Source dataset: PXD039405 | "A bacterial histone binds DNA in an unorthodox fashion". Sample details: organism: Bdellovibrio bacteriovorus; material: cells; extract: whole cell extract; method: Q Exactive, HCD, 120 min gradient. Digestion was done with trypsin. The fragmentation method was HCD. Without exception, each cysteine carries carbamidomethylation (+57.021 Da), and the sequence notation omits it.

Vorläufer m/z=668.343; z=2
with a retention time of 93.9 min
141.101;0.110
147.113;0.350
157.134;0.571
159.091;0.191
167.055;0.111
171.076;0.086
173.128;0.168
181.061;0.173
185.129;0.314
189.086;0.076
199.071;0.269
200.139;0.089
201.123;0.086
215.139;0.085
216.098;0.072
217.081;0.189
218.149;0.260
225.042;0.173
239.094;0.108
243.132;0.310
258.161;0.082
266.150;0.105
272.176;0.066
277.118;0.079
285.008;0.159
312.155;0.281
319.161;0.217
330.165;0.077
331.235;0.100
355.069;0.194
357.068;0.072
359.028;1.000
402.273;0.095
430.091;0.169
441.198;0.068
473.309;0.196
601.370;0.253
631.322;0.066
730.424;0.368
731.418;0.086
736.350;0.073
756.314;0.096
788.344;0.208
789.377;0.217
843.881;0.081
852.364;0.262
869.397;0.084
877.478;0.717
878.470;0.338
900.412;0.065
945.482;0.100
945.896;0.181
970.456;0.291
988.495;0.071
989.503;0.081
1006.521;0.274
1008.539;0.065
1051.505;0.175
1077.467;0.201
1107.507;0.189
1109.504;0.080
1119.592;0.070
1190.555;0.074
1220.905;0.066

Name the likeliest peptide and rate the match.
ESLEFEQAALAK
Match probability: 99%

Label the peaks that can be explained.
| m/z | ion |
|---|---|
| 147.113 | y1 |
| 218.149 | y2 |
| 331.235 | y3 |
| 402.273 | y4 |
| 473.309 | y5 |
| 601.370 | y6 |
| 877.478 | y8 |
| 1006.521 | y9 |
| 1119.592 | y10 |
| 217.081 | b2 |
| 330.165 | b3 |
| 200.139 | y2-18 |
| 201.123 | y2-17 |
| 988.495 | y9-18 |
| 989.503 | y9-17 |
| 199.071 | b2-18 |
| 312.155 | b3-18 |
| 441.198 | b4-18 |
| 189.086 | a2 |

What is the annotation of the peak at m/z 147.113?
The signal at m/z 147.113 corresponds to y1, namely the last residue (K), charge 1+.

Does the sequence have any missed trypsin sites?
It has none.

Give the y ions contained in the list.
y1, y2, y3, y4, y5, y6, y8, y9 and y10.

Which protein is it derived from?
Bacterioferritin (B9G79_11270, A0A1Z3N9G4, Bdellovibrio bacteriovorus), residues 91 to 102.